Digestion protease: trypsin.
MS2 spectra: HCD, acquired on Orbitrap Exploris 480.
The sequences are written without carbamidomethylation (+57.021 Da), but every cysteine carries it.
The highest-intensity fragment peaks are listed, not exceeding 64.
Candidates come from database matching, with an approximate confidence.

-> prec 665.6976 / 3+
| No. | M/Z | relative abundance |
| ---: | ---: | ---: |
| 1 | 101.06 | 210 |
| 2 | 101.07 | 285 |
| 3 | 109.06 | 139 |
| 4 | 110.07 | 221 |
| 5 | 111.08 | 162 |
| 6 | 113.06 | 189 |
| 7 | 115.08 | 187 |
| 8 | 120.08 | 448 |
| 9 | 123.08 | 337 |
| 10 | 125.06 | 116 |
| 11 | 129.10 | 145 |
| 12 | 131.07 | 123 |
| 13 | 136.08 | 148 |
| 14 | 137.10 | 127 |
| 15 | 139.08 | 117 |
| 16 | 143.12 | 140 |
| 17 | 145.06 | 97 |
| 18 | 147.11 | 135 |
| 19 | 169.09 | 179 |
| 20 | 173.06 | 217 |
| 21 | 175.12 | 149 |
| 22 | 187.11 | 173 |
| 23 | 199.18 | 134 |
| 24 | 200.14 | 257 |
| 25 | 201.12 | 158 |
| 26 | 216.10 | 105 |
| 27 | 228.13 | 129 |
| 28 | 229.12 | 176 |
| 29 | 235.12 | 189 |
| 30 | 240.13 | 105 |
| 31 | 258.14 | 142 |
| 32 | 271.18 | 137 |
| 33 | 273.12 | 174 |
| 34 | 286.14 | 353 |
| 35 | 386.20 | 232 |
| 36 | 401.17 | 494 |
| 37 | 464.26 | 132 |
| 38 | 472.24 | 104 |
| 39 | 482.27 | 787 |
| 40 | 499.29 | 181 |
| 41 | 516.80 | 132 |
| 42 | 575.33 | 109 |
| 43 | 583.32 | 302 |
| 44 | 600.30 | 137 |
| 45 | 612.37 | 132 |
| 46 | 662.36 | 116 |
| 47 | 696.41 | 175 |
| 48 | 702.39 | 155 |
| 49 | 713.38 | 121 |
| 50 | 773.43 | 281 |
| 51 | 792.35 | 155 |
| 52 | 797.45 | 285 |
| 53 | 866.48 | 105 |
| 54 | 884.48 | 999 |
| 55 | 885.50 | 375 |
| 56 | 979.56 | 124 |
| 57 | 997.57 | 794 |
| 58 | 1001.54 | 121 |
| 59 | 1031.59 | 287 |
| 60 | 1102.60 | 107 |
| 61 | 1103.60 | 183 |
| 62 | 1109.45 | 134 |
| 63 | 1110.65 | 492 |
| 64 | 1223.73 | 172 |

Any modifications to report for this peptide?
The answer is no.

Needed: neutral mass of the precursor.
Multiplying (m/z − 1.00728) by 3 gives a neutral mass of 1994.071 Da.

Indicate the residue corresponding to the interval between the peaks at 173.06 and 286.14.
The observed gap, 113.08, agrees with the residue mass of leucine or isoleucine (L/I), 113.08.

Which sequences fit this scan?
DGLDVGSQLLLSTLTPHTK, probability 0.99

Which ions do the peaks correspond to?
147.11 = y1 | 482.27 = y4 | 583.32 = y5 | 696.41 = y6 | 797.45 = y7 | 884.48 = y8 | 997.57 = y9 | 499.29 = y9++ | 1110.65 = y10 | 1223.73 = y11 | 612.37 = y11++ | 173.06 = b2 | 286.14 = b3 | 401.17 = b4 | 129.10 = y1-H2O | 464.26 = y4-H2O | 866.48 = y8-H2O | 979.56 = y9-H2O | 145.06 = a2 | 258.14 = a3 | 201.12 = int LS | 216.10 = int SQ | 229.12 = int LD | 235.12 = int PH | 273.12 = int GSQ | 386.20 = int GSQL | 101.07 = immonium Q | 110.07 = immonium H

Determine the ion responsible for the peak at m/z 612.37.
m/z 612.37 is y11++: the last 11 residues (LLLSTLTPHTK), charge 2+.